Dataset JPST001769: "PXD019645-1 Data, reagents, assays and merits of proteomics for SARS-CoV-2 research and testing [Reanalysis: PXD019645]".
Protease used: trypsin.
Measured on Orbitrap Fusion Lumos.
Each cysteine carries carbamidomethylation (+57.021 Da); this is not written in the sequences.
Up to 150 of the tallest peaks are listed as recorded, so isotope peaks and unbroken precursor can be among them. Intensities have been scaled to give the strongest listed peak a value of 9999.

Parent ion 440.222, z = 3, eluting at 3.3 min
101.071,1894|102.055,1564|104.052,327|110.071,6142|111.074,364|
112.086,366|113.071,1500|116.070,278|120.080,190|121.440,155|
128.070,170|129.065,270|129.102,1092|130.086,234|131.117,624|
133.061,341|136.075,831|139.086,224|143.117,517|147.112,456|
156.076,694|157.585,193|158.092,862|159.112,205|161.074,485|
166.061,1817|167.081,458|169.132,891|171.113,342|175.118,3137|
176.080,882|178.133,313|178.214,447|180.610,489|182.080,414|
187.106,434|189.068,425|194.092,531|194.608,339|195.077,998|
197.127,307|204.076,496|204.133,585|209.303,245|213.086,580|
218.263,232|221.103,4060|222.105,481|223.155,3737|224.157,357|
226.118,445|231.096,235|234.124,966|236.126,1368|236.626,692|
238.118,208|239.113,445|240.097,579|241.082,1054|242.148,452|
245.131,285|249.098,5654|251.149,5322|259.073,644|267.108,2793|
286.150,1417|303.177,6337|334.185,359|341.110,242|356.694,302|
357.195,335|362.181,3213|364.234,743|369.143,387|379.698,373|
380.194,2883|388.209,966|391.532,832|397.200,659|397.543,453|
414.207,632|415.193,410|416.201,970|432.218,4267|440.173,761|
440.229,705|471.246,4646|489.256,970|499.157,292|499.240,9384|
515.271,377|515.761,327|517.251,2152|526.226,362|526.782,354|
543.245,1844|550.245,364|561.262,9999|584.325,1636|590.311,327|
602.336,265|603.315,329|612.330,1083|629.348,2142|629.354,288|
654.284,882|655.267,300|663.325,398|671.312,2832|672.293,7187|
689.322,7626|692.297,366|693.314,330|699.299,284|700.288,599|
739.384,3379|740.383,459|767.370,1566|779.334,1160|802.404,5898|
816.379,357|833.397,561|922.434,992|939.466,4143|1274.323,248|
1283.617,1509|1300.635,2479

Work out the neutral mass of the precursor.
Result 1317.644 Da; calc: (m/z − 1.00728) × 3.

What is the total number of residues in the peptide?
10 residues.

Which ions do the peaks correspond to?
175.118 = y1, 303.177 = y2, 432.218 = y3, 561.262 = y4, 689.322 = y5, 802.404 = y6, 939.466 = y7, 526.782 = y8++, 267.108 = b2, 380.194 = b3, 517.251 = b4, 379.698 = b6++, 158.092 = y1-NH3, 286.150 = y2-NH3, 414.207 = y3-H2O, 415.193 = y3-NH3, 543.245 = y4-H2O, 671.312 = y5-H2O, 672.293 = y5-NH3, 922.434 = y7-NH3, 249.098 = b2-H2O, 362.181 = b3-H2O, 499.240 = b4-H2O, 612.330 = b5-H2O, 102.055 = a1, 239.113 = a2, 489.256 = a4, 223.155 = internal-HL-CO, 242.148 = internal-LQ, 251.149 = internal-HL, 364.234 = internal-LHL, 388.209 = internal-HLH, 101.071 = imm Q, 110.071 = imm H, 112.086 = imm R-NH3, 111.074 = imm H iso1, 224.157 = internal-HL-CO iso1

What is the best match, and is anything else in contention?
EHLHLQEEQR
Match probability: 99%